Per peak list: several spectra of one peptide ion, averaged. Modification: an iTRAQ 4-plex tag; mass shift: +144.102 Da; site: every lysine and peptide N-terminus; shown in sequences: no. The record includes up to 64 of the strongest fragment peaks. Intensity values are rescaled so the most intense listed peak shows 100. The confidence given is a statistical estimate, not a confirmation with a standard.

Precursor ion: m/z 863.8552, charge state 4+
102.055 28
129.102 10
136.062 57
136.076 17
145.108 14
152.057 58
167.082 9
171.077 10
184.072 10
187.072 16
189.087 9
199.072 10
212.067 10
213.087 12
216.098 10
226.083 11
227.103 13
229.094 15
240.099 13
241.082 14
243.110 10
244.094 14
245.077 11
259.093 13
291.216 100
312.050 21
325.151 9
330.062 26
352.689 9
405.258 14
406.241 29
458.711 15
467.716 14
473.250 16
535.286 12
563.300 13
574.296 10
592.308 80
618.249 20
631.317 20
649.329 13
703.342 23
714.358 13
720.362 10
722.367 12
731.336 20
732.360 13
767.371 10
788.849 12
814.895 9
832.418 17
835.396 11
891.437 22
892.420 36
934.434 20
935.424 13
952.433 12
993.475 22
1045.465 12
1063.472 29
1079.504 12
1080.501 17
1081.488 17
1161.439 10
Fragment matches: nothing assigned
Top candidate: unknown

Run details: The sample originates from Plasmodium falciparum. Fragment ions were generated by HCD.